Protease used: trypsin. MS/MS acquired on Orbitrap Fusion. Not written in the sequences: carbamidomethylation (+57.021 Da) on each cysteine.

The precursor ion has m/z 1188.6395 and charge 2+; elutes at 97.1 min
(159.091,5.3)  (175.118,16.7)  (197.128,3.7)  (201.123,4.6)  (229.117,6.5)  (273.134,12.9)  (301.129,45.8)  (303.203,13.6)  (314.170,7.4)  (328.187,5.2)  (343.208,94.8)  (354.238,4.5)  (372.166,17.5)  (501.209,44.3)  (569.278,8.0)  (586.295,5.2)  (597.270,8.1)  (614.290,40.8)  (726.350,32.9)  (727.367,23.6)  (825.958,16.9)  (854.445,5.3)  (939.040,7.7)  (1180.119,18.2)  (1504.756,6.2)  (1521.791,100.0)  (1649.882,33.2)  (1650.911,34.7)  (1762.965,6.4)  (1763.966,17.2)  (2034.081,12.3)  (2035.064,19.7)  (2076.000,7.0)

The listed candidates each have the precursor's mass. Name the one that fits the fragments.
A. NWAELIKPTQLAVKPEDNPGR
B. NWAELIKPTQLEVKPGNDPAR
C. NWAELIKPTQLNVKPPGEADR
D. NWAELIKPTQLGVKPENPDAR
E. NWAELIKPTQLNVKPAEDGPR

B fits best.

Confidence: 0.99
Fragment ions: y14 at 1521.791, y3 at 343.208, b2 at 301.129, b4 at 501.209, b5 at 614.290, b14 at 1650.911, y15 at 1649.882, y7 at 726.350, b6 at 727.367, precursor-NH3++ at 1180.119, b3 at 372.166, b14++ at 825.958, y1 at 175.118, a2 at 273.134, b18 at 2034.081, b5-NH3 at 597.270, internal AEL at 314.170, internal EV at 229.117, y16 at 1762.965, y14-NH3 at 1504.756, y8 at 854.445, Imm-W at 159.091, a5 at 586.295, internal EV-CO at 201.123